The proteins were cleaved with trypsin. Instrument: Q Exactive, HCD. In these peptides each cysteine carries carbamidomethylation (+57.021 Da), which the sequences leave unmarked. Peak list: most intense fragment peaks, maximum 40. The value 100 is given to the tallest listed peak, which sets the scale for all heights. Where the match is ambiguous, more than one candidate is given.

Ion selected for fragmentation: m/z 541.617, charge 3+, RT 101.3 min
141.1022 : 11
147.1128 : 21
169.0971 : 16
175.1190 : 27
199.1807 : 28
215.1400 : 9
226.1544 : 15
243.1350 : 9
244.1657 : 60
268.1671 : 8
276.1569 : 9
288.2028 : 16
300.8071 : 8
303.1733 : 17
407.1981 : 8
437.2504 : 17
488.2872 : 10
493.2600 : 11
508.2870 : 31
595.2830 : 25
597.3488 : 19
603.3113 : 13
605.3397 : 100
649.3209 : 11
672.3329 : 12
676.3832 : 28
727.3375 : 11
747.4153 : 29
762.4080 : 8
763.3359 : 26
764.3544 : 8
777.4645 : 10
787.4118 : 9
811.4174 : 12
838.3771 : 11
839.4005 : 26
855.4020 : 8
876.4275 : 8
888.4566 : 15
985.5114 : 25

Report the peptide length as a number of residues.
Peptide length = 14 residues.

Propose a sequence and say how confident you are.
YPITQCLAAPAVYR
Confidence: very strong

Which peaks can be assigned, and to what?
y1+: 175.1190
int. PAV: 268.1671
y5++: 303.1733
y3+: 437.2504
y4+: 508.2870
b5+: 603.3113
y5+: 605.3397
y6+: 676.3832
y7+: 747.4153
b6+: 763.3359
b7+: 876.4275

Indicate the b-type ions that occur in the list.
b5, b6 and b7.